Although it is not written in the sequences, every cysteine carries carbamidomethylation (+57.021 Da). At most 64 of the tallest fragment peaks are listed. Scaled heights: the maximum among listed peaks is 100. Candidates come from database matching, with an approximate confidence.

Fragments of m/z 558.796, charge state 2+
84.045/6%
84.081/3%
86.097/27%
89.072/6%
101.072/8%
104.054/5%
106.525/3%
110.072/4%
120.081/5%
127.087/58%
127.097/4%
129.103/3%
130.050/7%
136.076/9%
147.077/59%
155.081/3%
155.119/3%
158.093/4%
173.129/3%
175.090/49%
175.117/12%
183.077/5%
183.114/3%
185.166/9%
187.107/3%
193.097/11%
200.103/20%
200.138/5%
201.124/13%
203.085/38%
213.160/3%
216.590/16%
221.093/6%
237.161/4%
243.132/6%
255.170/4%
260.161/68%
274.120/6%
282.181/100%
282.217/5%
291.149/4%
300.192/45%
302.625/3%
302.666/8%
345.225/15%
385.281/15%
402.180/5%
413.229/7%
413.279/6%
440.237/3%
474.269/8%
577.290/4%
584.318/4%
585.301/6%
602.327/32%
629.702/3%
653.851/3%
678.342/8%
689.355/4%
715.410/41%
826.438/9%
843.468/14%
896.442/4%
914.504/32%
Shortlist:
* AMAQIQEGLR (very high)
Elemental formula: C46H81N15O15S
Intensity explained: 37%
Backbone bonds with an ion: 7 of 9
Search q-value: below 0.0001
Source protein: Ubiquilin 1 (EmuJ_000262500, A0A087W2T2)
Protein's organism: Echinococcus multilocularis
Residues whose order the peaks leave open: A1-M2, G8-L9
Peaks accounted for: y1 = 175.12, y3 = 345.23, y4 = 474.27, y5 = 602.33, y6 = 715.41, y7 = 843.47, y8 = 914.50, b2 = 203.09, b3 = 274.12, b4 = 402.18, y1-NH3 = 158.09, y5-H2O = 584.32, y5-NH3 = 585.30, y7-NH3 = 826.44, y7-H2O++ = 413.23, a2 = 175.09, immonium E-H2O = 84.05, immonium L/I = 86.10, immonium Q = 101.07, immonium M = 104.05

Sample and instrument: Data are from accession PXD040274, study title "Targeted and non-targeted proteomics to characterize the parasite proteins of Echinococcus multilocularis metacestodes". Sample: Echinococcus multilocularis. The sample: material: metacestode vesicle tissue; method: nanoLC C18, Q Exactive, data-dependent label-free. Digest: trypsin. Frag. method: HCD.